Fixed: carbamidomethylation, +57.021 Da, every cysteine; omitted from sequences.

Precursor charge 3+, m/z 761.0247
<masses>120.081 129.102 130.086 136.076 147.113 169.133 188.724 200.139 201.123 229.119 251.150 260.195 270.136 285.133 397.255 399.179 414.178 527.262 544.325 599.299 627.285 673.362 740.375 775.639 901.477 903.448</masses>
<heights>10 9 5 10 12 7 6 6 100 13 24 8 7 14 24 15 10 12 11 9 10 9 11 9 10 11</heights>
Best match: DIFNHIYSM[+15.9949]DENLEFHIK
Estimated confidence: confident
PTMs: oxidation on M9
Error: +0.1 ppm
Matched intensity: 86%
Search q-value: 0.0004
From protein: Kinesin heavy chain isoform 5A (KIF5A, Q12840)
Taxon: Homo sapiens
Precursor neutral mass: 2280.052 Da
Residues the ladder does not order: D1-I2, F3-H5, S8-L13
Interpreted peaks: y1 = 147.113 | y2 = 260.195 | y3 = 397.255 | y4 = 544.325 | y5 = 673.362 | b2 = 229.119 | b5 = 627.285 | b6 = 740.375 | b7 = 903.448 | y1-18 = 129.102 | y1-17 = 130.086 | a2 = 201.123 | int. HI = 251.150 | int. FH = 285.133 | int. FNH = 399.179 | int. EFH = 414.178 | int. LEFH = 527.262 | imm(F) = 120.081 | imm(Y) = 136.076

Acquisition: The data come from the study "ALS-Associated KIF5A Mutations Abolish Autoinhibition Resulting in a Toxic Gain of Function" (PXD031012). The sample originates from Homo sapiens. The study asks how ALS-linked KIF5A mutations causing exon 27 skipping alter the motor protein's function and interactions. V5-tagged wild-type KIF5A or the ALS mutant lacking exon 27 was expressed in a neuroblastoma cell line, immunoprecipitated, and its interacting proteins were identified by LC-MS/MS. Sample conditions: strain: SK-N-AS; material: cell lysate; genotype: V5-KIF5A wild type; treatment: anti-V5 immunoprecipitation; time: 24 h after transfection; extract: V5 immunoprecipitate eluate; method: nanoLC C18, positive mode, DDA, Q Exactive. Cleaved with trypsin.